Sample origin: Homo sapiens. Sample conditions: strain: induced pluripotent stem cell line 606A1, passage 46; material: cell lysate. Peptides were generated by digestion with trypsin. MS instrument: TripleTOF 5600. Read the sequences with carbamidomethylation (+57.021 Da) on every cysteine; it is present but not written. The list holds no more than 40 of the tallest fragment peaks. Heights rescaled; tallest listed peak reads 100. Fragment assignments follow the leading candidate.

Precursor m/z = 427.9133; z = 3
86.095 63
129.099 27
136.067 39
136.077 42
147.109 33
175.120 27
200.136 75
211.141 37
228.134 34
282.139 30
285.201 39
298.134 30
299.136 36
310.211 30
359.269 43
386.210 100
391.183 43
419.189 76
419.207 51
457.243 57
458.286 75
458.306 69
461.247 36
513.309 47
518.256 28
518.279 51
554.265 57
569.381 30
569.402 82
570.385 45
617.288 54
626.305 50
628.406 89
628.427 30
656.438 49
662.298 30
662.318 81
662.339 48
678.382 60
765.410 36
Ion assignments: y1 at 147.11; y3 at 359.27; y5 at 569.40; y5^2 at 285.20; y6 at 656.44; b2 at 211.14; b6 at 626.31; immonium L/I at 86.10
Top hit: LPEASQSPLVLK
Est. probability: 0.90
Elemental formula: C58H100N14O18 | Monoisotopic mass: 1280.7340 Da | Cleavages seen: 5 of 11 | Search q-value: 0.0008 | From protein: Metastasis-associated protein MTA1 (MTA1, Q13330) | Order taken from the database: L1-P2, E3-Q6, P8-L9, V10-L11